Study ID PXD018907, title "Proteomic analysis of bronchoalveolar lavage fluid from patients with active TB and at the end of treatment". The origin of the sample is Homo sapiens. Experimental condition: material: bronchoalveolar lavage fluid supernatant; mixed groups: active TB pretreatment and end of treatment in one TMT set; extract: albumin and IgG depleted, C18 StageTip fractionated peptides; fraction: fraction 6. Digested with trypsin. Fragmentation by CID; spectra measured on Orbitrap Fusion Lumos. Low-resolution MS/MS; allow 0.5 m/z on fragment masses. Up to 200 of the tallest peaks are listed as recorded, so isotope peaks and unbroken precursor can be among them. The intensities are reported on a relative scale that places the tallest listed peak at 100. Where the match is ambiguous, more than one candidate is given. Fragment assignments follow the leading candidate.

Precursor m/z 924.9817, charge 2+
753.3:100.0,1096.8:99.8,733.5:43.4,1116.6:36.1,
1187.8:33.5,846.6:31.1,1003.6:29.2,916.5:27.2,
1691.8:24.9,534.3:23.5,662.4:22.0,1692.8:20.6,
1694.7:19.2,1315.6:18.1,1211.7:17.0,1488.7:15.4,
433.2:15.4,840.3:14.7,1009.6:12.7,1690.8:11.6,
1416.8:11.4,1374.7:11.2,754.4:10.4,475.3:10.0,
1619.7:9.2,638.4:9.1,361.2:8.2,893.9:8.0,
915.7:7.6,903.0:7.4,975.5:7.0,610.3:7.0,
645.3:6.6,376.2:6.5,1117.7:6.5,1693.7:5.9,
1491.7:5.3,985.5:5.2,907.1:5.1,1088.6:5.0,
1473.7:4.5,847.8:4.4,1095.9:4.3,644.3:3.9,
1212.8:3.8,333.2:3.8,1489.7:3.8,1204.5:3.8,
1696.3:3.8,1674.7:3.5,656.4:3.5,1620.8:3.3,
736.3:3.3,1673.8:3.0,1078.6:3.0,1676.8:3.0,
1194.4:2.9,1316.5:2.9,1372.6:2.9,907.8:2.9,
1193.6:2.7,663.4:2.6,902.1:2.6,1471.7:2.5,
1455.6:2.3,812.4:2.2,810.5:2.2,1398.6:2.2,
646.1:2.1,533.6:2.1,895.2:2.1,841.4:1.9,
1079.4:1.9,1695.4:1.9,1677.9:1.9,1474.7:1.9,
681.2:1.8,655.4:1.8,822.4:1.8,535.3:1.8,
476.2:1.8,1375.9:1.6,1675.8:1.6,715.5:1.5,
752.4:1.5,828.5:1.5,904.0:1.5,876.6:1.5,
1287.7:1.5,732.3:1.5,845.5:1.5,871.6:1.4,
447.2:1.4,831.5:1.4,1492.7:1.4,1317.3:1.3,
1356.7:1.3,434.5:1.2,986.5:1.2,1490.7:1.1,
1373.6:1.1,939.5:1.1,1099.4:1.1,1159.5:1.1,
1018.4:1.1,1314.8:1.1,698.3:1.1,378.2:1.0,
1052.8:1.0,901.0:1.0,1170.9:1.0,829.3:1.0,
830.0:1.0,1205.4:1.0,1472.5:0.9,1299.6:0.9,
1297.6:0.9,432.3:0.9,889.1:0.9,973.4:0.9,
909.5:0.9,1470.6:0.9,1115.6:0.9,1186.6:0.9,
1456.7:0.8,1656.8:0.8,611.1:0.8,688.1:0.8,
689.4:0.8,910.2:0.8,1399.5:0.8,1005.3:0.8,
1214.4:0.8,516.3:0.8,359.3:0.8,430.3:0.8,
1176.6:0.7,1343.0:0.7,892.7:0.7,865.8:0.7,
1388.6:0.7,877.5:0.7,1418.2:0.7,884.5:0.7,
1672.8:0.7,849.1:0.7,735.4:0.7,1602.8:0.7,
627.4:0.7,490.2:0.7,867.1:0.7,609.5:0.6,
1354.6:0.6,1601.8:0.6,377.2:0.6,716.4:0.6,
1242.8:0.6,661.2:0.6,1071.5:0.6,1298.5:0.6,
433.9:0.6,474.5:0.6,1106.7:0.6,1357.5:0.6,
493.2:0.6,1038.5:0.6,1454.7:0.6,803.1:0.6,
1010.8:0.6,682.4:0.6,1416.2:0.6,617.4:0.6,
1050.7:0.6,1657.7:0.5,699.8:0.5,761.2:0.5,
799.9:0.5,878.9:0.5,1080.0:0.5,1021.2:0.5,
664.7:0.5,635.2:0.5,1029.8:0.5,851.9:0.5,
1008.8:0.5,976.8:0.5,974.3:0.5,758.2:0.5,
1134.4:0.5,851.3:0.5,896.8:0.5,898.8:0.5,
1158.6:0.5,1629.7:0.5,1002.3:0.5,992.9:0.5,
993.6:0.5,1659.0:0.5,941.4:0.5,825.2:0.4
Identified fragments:
376.2 y1 +K(+229.16)
433.2 y2 +G
534.3 y3 +T
662.4 y4 +Q
733.5 y5 +A
846.6 y6 +L
1009.6 y7 +Y
1096.8 y8 +S
1211.7 y9 +D
1374.7 y10 +Y
1488.7 y11 +N
361.2 b1 +(+229.16)-M
475.3 b2 +N
638.4 b3 +Y
753.3 b4 +D
840.3 b5 +S
1003.6 b6 +Y
1116.6 b7 +L
1315.6 b9 +AQ
1416.8 b10 +T
1473.7 b11 +G
644.3 y4-H2O
1078.6 y8-H2O
1193.6 y9-H2O
1471.7 y11-NH3
736.3 b4-NH3
985.5 b6-H2O
1398.6 b10-H2O
1455.6 b11-H2O
333.2 a1
610.3 a3
812.4 a5
1088.6 a7
377.2 y1 13C
476.2 b2 13C
535.3 y3 13C
663.4 y4 13C
754.4 b4 13C
841.4 b5 13C
986.5 b6-H2O 13C
1117.7 b7 13C
1212.8 y9 13C
1316.5 b9 13C
1375.9 y10 13C
1399.5 b10-H2O 13C
1472.5 y11-NH3 13C
1474.7 b11 13C
1489.7 y11 13C
Match: (+229.16)-MNYDSYLAQTGK(+229.16) (0.99)
Mods: a TMT 6/10/11-plex tag on the N-terminus and a TMT 6/10/11-plex tag on K12; Error: -0.3 ppm; Source protein: Prominin-1 (PROM1, O43490); Residues: 629-640; Observed mass: 1847.949 Da